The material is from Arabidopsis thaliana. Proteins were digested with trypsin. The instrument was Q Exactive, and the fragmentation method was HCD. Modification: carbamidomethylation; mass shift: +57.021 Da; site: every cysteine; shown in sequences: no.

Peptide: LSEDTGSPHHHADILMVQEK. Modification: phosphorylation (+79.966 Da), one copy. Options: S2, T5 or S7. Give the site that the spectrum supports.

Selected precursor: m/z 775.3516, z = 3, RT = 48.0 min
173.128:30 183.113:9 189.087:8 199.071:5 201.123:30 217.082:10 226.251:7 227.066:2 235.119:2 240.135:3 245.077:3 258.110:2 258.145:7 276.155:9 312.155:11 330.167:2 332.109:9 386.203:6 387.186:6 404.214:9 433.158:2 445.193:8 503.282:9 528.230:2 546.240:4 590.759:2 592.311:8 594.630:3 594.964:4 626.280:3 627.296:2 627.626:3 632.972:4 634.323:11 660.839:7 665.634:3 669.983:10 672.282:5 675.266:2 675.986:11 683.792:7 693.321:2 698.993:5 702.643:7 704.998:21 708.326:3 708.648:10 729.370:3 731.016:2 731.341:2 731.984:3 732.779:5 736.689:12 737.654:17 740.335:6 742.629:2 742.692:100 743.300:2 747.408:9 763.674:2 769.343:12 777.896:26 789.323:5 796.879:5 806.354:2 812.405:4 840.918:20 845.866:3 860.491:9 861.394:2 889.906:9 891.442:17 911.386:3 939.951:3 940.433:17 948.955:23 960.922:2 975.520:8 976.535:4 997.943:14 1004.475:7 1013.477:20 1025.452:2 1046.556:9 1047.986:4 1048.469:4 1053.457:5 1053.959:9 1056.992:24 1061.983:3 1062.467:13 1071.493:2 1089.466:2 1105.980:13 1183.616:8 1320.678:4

The modification must be on S7, not on T5, to fit b(5) at 546.240, y(14)++ at 861.394 and y(15)++ at 889.906. Compatible with b(2) at 201.123, y(16)++ at 940.433 and y(17)++ at 997.943: S7. Not compatible: S2. The modification lies on S7, hence LSEDTGS(+79.97)PHHHADILMVQEK.

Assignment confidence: 99%
Interpreted peaks:
  173.13 a(2)
  183.11 b(2)-H2O
  189.09 internal SE-CO
  199.07 internal SE-H2O
  201.12 b(2)
  217.08 internal SE
  227.07 internal ED-H2O
  235.12 internal PH
  245.08 internal ED
  258.11 internal QE
  258.15 y(2)-H2O
  276.16 y(2)
  312.16 b(3)-H2O
  330.17 b(3)
  332.11 internal SED
  386.20 y(3)-H2O
  387.19 y(3)-NH3
  404.21 y(3)
  433.16 internal SEDT
  445.19 b(4)
  503.28 y(4)
  528.23 b(5)-H2O
  546.24 b(5)
  590.76 b(11)-H3PO4++
  592.31 y(10)++
  626.28 b(12)-H3PO4++
  634.32 y(5)
  660.84 y(11)++
  665.63 y(17)+++
  672.28 b(7)-H3PO4
  675.27 b(12)++
  683.79 b(13)-H3PO4++
  708.65 y(18)+++
  729.37 y(12)++
  732.78 b(13)++
  737.65 y(19)+++
  740.34 b(14)-H3PO4++
  742.69 precursor-H3PO4+++
  747.41 y(6)
  769.34 precursor-H2O+++
  777.90 y(13)++
  789.32 b(14)++
  796.88 b(15)-H3PO4++
  812.41 y(14)-H3PO4++
  840.92 y(15)-H3PO4++
  845.87 b(15)++
  860.49 y(7)
  861.39 y(14)++
  889.91 y(15)++
  891.44 y(16)-H3PO4++
  911.39 b(16)++
  940.43 y(16)++
  948.96 y(17)-H3PO4++
  960.92 b(17)++
  975.52 y(8)
  997.94 y(17)++
  1013.48 y(18)-H3PO4++
  1046.56 y(9)
  1053.46 y(18)-H2O++
  1053.96 y(18)-NH3++
  1056.99 y(19)-H3PO4++
  1062.47 y(18)++
  1089.47 b(19)++
  1105.98 y(19)++
  1183.62 y(10)
  1320.68 y(11)